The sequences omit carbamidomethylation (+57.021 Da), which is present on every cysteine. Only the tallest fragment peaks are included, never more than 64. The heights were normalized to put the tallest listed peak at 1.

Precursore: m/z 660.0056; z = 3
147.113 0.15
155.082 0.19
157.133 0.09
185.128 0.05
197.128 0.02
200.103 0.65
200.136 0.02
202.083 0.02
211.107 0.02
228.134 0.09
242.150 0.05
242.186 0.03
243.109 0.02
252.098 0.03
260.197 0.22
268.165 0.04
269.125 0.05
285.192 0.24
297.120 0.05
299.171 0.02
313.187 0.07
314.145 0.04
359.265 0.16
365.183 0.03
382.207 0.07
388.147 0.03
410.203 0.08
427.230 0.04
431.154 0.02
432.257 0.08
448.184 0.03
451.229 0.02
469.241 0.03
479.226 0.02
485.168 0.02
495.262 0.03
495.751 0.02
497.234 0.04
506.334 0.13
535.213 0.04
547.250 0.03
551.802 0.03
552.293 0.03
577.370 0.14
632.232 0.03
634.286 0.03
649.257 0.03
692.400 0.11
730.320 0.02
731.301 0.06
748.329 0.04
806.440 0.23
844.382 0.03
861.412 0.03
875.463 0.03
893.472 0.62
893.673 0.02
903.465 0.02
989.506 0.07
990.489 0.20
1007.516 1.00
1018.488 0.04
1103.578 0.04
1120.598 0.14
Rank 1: KVVLM(+15.99)QCNIESVEEGVK (confidence 60%) / another sequence or form (confidence 40%)
Observed mass: 1976.995 Da
Peak identities: 147.113 [y1] | 432.257 [y4] | 989.506 [b8] | 1103.578 [y10] | 551.802 [b9 2+] | 552.293 [y10 2+] | 875.463 [b7] | 495.262 [y9 2+]

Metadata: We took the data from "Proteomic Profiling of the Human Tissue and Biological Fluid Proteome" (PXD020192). Source species: Homo sapiens. Protein cleavage by trypsin. MS instrument: Q Exactive HF | fragmentation: HCD.